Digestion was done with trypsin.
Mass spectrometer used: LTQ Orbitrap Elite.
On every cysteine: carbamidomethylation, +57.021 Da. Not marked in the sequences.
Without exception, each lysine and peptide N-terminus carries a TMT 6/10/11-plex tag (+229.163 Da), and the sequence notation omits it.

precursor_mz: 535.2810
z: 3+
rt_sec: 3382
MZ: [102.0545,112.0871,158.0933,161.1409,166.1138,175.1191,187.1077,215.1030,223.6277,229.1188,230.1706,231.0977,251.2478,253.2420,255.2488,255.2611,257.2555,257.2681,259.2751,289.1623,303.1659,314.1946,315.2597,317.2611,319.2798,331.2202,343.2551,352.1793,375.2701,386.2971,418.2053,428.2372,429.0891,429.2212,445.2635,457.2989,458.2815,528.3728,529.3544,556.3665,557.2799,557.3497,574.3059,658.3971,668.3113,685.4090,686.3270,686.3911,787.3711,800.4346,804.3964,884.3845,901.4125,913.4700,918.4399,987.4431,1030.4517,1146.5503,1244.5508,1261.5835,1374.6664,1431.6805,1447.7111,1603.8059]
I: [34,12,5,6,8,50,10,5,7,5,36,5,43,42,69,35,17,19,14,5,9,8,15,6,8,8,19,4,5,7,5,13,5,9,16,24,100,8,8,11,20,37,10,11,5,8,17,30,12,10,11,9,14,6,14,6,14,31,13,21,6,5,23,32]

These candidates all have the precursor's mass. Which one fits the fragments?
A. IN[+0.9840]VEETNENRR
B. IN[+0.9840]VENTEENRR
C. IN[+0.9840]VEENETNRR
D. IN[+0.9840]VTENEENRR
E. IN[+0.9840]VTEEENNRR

IN[+0.9840]VENTEENRR, candidate B. How many b and y ions match? 12 for A, 15 for B, 11 for C, 12 for D and 10 for E.

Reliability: almost certain
Explained peaks:
175.1191 y1
331.2202 y2
166.1138 y2++
445.2635 y3
574.3059 y4
352.1793 y5++
804.3964 y6
918.4399 y7
1146.5503 y9
1261.5835 y10
343.2551 b1
458.2815 b2
557.3497 b3
686.3911 b4
800.4346 b5
158.0933 y1-NH3
314.1946 y2-NH3
428.2372 y3-NH3
557.2799 y4-NH3
686.3270 y5-NH3
787.3711 y6-NH3
901.4125 y7-NH3
1030.4517 y8-NH3
1244.5508 y10-NH3
315.2597 a1
529.3544 a3
658.3971 a4
187.1077 N[+0.9840]V-CO internal
215.1030 N[+0.9840]V internal
229.1188 VE internal
231.0977 TE internal
102.0545 imm. E
112.0871 imm. R-NH3
230.1706 intact tag